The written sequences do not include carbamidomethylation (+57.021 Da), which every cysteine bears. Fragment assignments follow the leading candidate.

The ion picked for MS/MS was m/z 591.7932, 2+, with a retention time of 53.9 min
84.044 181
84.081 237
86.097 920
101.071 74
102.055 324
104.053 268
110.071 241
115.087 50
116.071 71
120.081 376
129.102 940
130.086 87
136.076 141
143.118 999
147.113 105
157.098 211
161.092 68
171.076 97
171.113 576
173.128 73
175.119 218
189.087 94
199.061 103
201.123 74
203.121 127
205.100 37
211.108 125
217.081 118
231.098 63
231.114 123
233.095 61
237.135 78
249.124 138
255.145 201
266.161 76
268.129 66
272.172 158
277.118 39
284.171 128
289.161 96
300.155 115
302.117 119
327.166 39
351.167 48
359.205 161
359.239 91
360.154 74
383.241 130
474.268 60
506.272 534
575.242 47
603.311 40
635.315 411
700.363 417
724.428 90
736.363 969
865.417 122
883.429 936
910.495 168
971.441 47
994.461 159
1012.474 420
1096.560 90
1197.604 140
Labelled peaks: 175.119 y1 +R, 272.172 y2 +P, 359.205 y3 +S, 506.272 y4 +F, 635.315 y5 +E, 736.363 y6 +T, 883.429 y7 +F, 1012.474 y8 +E, 171.113 b2 +GL, 300.155 b3 +E, 255.145 y2-NH3, 865.417 y7-H2O, 994.461 y8-H2O, 143.118 a2, 231.098 internal TE, 231.114 internal FT-H2O, 249.124 internal FT, 277.118 internal EF, 84.044 immonium E-H2O, 86.097 immonium L/I, 102.055 immonium E, 120.081 immonium F
Top candidate: GLEFTEFSPR (near certain, 99%)
Molecular formula: C54H79N13O17 | Theoretical neutral mass: 1181.5717 Da | Share of listed intensity explained: 60% | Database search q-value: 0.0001 | Measured neutral mass: 1181.572 Da
Apparently also in the isolation window: GVSTMVTDAGEDLIVHK (3+, m/z 591.30): 147.113 y1, 157.098 b2, 284.171 y2, 383.241 y3, 910.495 y8, 1096.560 y10, 1197.604 y11

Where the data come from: The specimen is from Schistosoma mansoni. Experimental condition: material: esophageal fragment; time: adult, 45 days after mouse infection. Peptides were generated by digestion with trypsin.